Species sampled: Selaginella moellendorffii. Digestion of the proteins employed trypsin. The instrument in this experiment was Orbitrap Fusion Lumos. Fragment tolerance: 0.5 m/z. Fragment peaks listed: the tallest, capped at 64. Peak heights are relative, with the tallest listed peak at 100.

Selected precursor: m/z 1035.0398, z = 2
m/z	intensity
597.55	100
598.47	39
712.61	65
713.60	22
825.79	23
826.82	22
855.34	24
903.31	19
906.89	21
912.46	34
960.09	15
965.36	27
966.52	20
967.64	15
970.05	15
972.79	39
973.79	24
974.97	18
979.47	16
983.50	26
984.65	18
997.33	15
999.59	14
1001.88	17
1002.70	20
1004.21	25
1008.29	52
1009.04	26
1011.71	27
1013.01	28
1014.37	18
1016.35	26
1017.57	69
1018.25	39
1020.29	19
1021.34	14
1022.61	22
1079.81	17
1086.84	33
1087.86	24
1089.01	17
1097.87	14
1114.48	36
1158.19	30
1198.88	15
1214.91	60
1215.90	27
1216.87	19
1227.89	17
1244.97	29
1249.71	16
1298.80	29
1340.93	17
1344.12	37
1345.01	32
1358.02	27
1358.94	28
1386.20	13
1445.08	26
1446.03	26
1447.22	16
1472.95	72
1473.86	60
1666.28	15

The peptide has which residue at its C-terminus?
R, arginine.

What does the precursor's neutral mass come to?
Evaluating 2 × (m/z − 1.00728) gives 2068.065 Da.

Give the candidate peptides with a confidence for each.
VFASGYTEGANFLDPLVLR
Confidence: 99%

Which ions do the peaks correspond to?
y5 at 597.55 | y6 +D at 712.61 | y7 +L at 825.79 | y8 +F at 972.79 | y9 +N at 1086.84 | y11 +GA at 1214.91 | y12 +E at 1344.12 | y13 +T at 1445.08 | b8 at 855.34 | b10 +GA at 983.50 | b11 +N at 1097.87 | b13 +FL at 1358.02 | b14 +D at 1472.95 | b11-H2O at 1079.81 | b9 or y17^2 at 912.46 | y5 iso1 at 598.47 | y6 iso1 at 713.60 | y8 iso1 at 973.79 | b10 iso1 at 984.65 | y9 iso1 at 1087.86 | y11 iso1 at 1215.90 | y12 iso1 at 1345.01 | b13 iso1 at 1358.94 | y13 iso1 at 1446.03 | b14 iso1 at 1473.86

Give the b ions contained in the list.
b8, b10, b11, b13 and b14.

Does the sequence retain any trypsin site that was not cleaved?
Zero missed sites.

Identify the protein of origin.
Uncharacterized protein (SELMODRAFT_116387, D8SG32), residues 238 to 256 (other genes whose proteins hold it: 1).

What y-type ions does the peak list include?
y5, y6, y7, y8, y9, y11, y12 and y13.